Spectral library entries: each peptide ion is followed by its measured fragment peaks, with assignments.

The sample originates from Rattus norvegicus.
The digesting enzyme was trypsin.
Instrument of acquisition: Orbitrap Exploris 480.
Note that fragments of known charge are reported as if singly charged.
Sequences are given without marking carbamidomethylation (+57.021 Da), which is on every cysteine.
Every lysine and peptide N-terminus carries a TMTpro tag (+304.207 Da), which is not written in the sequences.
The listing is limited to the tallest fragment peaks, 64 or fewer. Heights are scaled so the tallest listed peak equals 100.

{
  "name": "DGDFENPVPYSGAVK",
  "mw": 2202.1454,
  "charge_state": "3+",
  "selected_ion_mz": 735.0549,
  "peaks": {"110.071": 15,"117.869": 8,"120.080": [33, "F immonium"],"136.075": [63, "Y immonium"],"157.416": 8,"159.091": 14,"169.133": 22,"185.008": 8,"186.087": 10,"202.081": 7,"210.025": 23,"227.078": 90,"230.170": 38,"233.128": 25,"256.166": 9,"263.167": 11,"267.115": 9,"284.123": 14,"305.214": [27, "intact tag"],"321.785": 8,"343.721": 9,"401.166": 9,"418.297": 10,"443.234": 14,"451.319": [71, "y1+"],"459.673": 14,"505.332": 8,"549.379": 17,"550.386": [24, "y2+"],"580.215": 9,"592.287": [35, "b3+"],"605.391": 10,"619.374": 31,"621.319": 22,"634.371": 21,"706.986": 8,"707.416": 11,"710.865": 12,"739.355": [18, "b4+"],"759.380": 14,"765.479": [8, "y5+"],"766.481": 19,"864.418": 10,"868.398": [63, "b5+"],"871.382": 10,"888.620": 9,"902.491": 36,"913.755": 9,"930.374": 9,"951.449": 10,"952.459": 13,"982.440": [100, "b6+"],"1025.593": [62, "y7+"],"1086.787": 9,"1155.979": 10}
}
Posterior probability: 0.99

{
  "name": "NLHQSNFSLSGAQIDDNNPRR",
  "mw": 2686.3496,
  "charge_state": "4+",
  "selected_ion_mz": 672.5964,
  "peaks": {"110.071": [52, "H immonium"],"112.087": [5, "R-NH3 immonium"],"116.070": 2,"120.080": [5, "F immonium"],"136.075": 2,"140.892": 2,"175.118": [11, "y1+"],"176.284": 2,"202.082": [5, "int. SN"],"210.024": 2,"227.083": 7,"230.170": 6,"305.213": [4, "intact tag"],"323.224": 5,"328.682": [7, "y5++"],"343.716": 6,"345.452": 2,"411.246": [4, "y3-NH3+"],"419.256": [20, "b1+"],"443.250": 4,"499.769": [4, "b6++"],"504.346": [5, "a2+"],"532.340": [28, "b2+"],"532.714": 2,"547.862": 5,"551.294": 2,"567.347": 3,"569.841": 2,"573.305": [3, "b7++"],"586.661": 4,"599.800": [2, "y10++"],"628.810": 2,"641.403": [10, "a3+"],"643.948": 2,"656.357": [9, "y5+"],"669.399": [36, "b3+"],"736.881": [5, "b11-NH3++"],"754.711": 3,"771.383": [9, "y6+"],"797.457": [17, "b4+"],"848.512": 2,"869.385": [8, "y7-NH3+"],"902.938": 9,"937.949": 2,"992.465": 2,"1188.663": 17,"1266.679": 2,"1280.788": 7,"1326.623": 2,"1342.642": [12, "y12+"],"1344.786": 100,"1446.767": 2,"1456.728": 9,"1542.757": [24, "y14+"],"1689.822": [13, "y15+"],"1736.574": 2,"1757.177": 2,"1890.901": [31, "y17+"],"1974.438": 2,"2001.940": [9, "y18-NH3+"],"2019.964": 13,"2281.194": 2,"2401.178": 2,"2670.328": 10}
}
Posterior probability: 0.99